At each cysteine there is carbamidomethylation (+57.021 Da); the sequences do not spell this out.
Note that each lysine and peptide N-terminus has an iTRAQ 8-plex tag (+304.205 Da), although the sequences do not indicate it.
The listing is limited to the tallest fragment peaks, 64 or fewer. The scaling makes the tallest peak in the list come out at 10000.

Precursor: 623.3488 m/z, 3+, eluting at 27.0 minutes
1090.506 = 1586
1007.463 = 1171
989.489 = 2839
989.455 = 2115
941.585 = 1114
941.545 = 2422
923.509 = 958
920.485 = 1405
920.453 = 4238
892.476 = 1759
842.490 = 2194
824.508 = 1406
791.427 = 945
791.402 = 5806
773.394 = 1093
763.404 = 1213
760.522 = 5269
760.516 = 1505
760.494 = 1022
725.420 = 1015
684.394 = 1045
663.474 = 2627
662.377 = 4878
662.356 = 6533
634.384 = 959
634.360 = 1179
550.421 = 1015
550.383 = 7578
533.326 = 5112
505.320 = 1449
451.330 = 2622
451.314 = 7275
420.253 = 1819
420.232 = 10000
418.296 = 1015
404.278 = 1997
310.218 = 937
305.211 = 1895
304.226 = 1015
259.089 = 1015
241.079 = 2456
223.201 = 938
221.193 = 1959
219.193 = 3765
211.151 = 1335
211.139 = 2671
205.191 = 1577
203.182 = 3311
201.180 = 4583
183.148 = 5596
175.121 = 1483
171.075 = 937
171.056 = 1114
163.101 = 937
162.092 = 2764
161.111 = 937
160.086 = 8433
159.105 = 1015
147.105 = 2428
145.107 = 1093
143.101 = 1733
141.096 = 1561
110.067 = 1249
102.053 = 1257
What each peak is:
420.23 → b1
550.38 → y2
451.31 → y1
662.36 → b3
791.40 → b4
760.52 → y4
533.33 → b2
920.45 → b5
989.49 → b6-H2O
663.47 → y3
305.21 → cleaved tag
1090.51 → b7-H2O
505.32 → a2
102.05 → imm(E)
763.40 → a4
634.36 → a3
1007.46 → b6
773.39 → b4-H2O
Peptide: DLEEESTPIVK (prob. 99%)
Modified residues: only the fixed ones; Molecular formula: C68[13C]14H138N18[15N]2O28; Mass error: -8.2 ppm; Matched intensity: 43%; Bond coverage: 10 of 10; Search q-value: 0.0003; Residues the ladder does not order: none

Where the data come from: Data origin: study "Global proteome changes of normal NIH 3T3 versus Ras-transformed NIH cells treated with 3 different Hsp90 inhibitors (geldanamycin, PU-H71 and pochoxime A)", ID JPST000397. The material is from Mus musculus. Conditions of this sample: material: cultured fibroblast cells; time: 24 h treatment; medium: DMEM with 10% fetal bovine serum; mixed in run: normal NIH-3T3 and Ras-transformed NIH-3T3 cells treated with vehicle (DMSO), geldanamycin, PU-H71 or pochoxime A. The proteins had been digested by trypsin. The peptides were measured on TripleTOF 5600.